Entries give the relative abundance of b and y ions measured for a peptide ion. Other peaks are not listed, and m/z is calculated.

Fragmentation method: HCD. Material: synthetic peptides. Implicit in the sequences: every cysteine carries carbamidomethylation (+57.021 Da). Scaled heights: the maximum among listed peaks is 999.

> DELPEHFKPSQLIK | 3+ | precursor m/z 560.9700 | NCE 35
245.077 ... 999 = b2
662.375 ... 817 = y11(2+)
147.113 ... 472 = y1
549.327 ... 439 = y9(2+)
685.424 ... 323 = y6
718.917 ... 273 = y12(2+)
260.197 ... 208 = y2
960.588 ... 152 = y8
813.519 ... 129 = y7
613.848 ... 64 = y10(2+)
373.281 ... 38 = y3
343.216 ... 34 = y6(2+)
588.372 ... 33 = y5

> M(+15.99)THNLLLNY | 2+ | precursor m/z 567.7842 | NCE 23
839.444 ... 999 = b7
726.360 ... 961 = b6
296.124 ... 711 = y2
182.081 ... 558 = y1
953.487 ... 453 = b8
477.247 ... 246 = b8(2+)
613.276 ... 186 = b5
420.226 ... 172 = b7(2+)
409.208 ... 149 = y3
363.684 ... 143 = b6(2+)

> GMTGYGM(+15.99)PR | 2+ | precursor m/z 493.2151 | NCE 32
696.313 ... 999 = y6
476.229 ... 959 = y4
639.292 ... 651 = y5
797.361 ... 617 = y7
189.069 ... 343 = b2
272.172 ... 223 = y2
320.150 ... 150 = y5(2+)
290.117 ... 110 = b3
175.119 ... 109 = y1
419.207 ... 76 = y3
399.184 ... 74 = y7(2+)
348.660 ... 25 = y6(2+)
347.138 ... 18 = b4

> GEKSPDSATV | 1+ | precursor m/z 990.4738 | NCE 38
402.198 ... 999 = b4
589.283 ... 648 = y6
315.166 ... 363 = b3
219.134 ... 362 = y2

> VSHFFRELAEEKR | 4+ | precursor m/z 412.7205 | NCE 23
516.935 ... 999 = y12(3+)
487.925 ... 563 = y11(3+)
662.854 ... 153 = y10(2+)
216.632 ... 114 = y3(2+)
442.238 ... 113 = y10(3+)
608.809 ... 80 = b10(2+)
544.288 ... 50 = b9(2+)
187.108 ... 48 = b2
589.320 ... 43 = y9(2+)
303.214 ... 43 = y2
175.119 ... 30 = y1
508.769 ... 25 = b8(2+)
432.257 ... 24 = y3
393.216 ... 19 = y9(3+)
561.299 ... 16 = y4
324.167 ... 15 = b3
632.336 ... 9 = y5
452.227 ... 9 = b7(2+)
373.214 ... 7 = y6(2+)
471.235 ... 6 = b4
152.111 ... 5 = y2(2+)
339.515 ... 4 = b8(3+)
387.706 ... 4 = b6(2+)
316.672 ... 3 = y5(2+)
344.193 ... 3 = y8(3+)

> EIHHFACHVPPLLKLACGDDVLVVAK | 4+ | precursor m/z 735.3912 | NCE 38
218.150 ... 999 = y2
895.388 ... 817 = b7
147.113 ... 783 = y1
317.218 ... 741 = y3
516.727 ... 701 = b8(2+)
735.357 ... 661 = b6
380.193 ... 581 = b3
517.252 ... 534 = b4
1032.447 ... 451 = b8
904.521 ... 449 = y17(2+)
664.320 ... 368 = b5
416.287 ... 357 = y4
1131.515 ... 260 = b9
529.371 ... 209 = y5
566.261 ... 206 = b9(2+)
1075.545 ... 199 = y10
855.995 ... 181 = y16(2+)
915.515 ... 170 = y9
1146.582 ... 169 = y11
448.198 ... 162 = b7(2+)
628.439 ... 142 = y6
1259.666 ... 138 = y12
603.350 ... 129 = y17(3+)
694.384 ... 115 = y13(2+)
743.466 ... 95 = y7
1387.761 ... 88 = y13
243.134 ... 76 = b2
173.089 ... 66 = b4(3+)
570.999 ... 63 = y16(3+)
614.788 ... 61 = b10(2+)
538.276 ... 51 = y10(2+)
299.134 ... 46 = b7(3+)